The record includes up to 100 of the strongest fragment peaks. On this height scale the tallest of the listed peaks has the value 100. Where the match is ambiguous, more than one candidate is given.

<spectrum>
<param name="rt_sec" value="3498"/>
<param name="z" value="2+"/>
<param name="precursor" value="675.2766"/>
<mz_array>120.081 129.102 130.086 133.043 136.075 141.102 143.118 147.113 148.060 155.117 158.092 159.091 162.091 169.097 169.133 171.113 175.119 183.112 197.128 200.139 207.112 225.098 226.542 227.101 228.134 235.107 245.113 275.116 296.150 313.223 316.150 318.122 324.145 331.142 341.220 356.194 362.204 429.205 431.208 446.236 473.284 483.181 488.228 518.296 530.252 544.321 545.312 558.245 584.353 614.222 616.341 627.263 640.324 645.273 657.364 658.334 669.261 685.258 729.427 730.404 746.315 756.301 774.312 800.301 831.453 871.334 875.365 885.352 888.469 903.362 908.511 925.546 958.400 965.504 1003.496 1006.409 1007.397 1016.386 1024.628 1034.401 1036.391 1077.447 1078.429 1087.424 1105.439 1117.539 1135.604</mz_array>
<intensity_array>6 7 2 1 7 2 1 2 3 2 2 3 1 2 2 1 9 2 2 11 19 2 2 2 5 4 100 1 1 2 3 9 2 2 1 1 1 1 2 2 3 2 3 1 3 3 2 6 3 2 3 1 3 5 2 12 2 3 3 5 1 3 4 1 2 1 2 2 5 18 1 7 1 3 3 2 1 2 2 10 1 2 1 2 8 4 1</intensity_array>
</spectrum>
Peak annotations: imm F 120.081 | internal AP-CO 141.102 | y1 148.060 | imm W 159.091 | internal AP 169.097 | a2 207.112 | internal HS 225.098 | y2-H2O 227.101 | b2 235.107 | y2 245.113 | internal WH-CO 296.150 | y3 316.150 | internal WH 324.145 | internal HSEE 483.181 | a4 530.252 | b4 558.245 | b5-H2O 627.263 | b5 645.273 | b6 774.312 | a7 875.365 | b7-H2O 885.352 | b7 903.362 | a8 1006.409 | b8-H2O 1016.386 | b8 1034.401 | a9 1077.447 | b9-H2O 1087.424 | b9 1105.439
Candidate peptides:
  SFWHSEEMAPE (0.99)
Modified residues: none
Elemental formula: C60H80N14O20S
Organism: Fervidobacterium pennivorans

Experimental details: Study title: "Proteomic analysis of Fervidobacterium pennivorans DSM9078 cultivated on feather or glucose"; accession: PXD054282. The sample is from Fervidobacterium pennivorans DSM 9078. Sample conditions: strain: DSM 9078; genome: CP003260. Digestion enzyme: trypsin. Instrument of acquisition: Orbitrap Exploris 480.